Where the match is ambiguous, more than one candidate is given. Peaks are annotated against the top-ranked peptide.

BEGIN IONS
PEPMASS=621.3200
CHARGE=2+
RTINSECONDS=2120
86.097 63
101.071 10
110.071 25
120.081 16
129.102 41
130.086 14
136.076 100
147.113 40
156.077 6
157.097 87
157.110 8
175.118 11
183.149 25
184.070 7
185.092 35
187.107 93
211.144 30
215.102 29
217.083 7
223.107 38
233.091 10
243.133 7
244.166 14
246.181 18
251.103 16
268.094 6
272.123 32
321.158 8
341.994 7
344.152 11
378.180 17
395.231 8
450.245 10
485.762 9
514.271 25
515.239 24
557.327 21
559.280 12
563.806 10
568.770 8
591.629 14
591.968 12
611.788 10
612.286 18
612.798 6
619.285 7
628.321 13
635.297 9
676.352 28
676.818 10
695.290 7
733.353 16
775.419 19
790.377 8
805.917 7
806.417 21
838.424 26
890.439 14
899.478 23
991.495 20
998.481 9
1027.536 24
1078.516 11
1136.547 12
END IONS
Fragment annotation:
y1 +K: 147.113
y2 +C(+71.04): 321.158
y3 +G: 378.180
y4 +H: 515.239
y5 +L: 628.321
y8 +GTL: 899.478
y8++: 450.245
y9++ +A: 485.762
y10 +G: 1027.536
y10++: 514.271
y11++ +V: 563.806
b2 +DV: 215.102
b3 +G: 272.123
y1-H2O: 129.102
y1-NH3: 130.086
a2: 187.107
precursor-NH3++: 612.798
imm(L/I): 86.097
imm(H): 110.071
Top candidate: DVGAGTLLHGC(+71.04)K, secure
Elemental formula: C52H88N16O17S
Explained intensity: 39%
Backbone bonds with an ion: 9 of 11
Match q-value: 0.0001
Protein match: Cytosolic non-specific dipeptidase (CNDP2, Q3ZC84)
Neutral mass: 1240.625 Da
Residues whose order the peaks leave open: G5-L7

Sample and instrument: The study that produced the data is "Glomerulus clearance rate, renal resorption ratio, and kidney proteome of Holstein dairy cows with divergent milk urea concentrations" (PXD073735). Sample species: Bos taurus. Sample details: strain: German Holstein; material: kidney cortex and medulla; medium: total mixed ration, 15% crude protein. The enzyme used for digestion was trypsin. Spectra from Q Exactive HF.